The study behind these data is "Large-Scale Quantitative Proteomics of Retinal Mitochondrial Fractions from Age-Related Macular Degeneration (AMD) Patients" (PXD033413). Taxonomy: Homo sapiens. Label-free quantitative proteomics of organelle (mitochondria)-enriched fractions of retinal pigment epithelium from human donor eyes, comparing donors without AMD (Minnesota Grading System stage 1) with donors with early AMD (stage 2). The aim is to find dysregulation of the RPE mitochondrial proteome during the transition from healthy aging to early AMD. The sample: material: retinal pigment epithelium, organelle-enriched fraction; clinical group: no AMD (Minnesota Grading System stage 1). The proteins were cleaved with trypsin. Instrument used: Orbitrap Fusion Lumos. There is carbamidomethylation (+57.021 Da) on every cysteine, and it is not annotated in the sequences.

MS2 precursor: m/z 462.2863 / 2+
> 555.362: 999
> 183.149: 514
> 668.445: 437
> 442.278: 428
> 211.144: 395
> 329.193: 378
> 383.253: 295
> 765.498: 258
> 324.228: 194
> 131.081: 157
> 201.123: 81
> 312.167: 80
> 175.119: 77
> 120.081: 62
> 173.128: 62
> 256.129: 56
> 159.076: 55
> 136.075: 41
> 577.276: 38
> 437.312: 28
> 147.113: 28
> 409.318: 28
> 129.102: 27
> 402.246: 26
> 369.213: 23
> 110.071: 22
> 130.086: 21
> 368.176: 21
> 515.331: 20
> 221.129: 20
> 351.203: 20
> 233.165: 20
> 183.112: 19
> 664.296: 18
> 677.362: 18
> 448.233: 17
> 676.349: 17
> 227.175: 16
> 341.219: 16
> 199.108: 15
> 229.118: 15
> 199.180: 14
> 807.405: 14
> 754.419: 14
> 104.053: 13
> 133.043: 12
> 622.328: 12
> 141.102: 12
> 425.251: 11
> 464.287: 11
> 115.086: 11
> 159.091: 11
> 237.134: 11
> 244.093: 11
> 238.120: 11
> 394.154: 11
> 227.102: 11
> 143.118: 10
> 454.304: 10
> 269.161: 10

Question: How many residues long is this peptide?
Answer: Its length is 9 residues.

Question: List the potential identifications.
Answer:
* SAPLLLPGR (confidence 99%)

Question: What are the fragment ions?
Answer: 131.08 = a2 | 159.08 = b2 | 175.12 = y1 | 183.15 = PL-CO internal | 199.18 = LL-CO internal | 211.14 = PL internal | 227.18 = LL internal | 238.12 = b3-H2O | 256.13 = b3 | 312.17 = y3-NH3 | 324.23 = PLL internal | 329.19 = y3 | 341.22 = a4 | 351.20 = b4-H2O | 369.21 = b4 | 383.25 = y7++ | 425.25 = y4-NH3 | 437.31 = PLLL internal | 442.28 = y4 | 464.29 = b5-H2O | 555.36 = y5 | 668.45 = y6 | 765.50 = y7

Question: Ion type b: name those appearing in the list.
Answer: b2, b3 and b4.

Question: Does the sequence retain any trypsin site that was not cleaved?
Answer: Zero missed sites.

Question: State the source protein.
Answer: NAD(P) transhydrogenase, mitochondrial (NNT, Q13423), residues 769 to 777.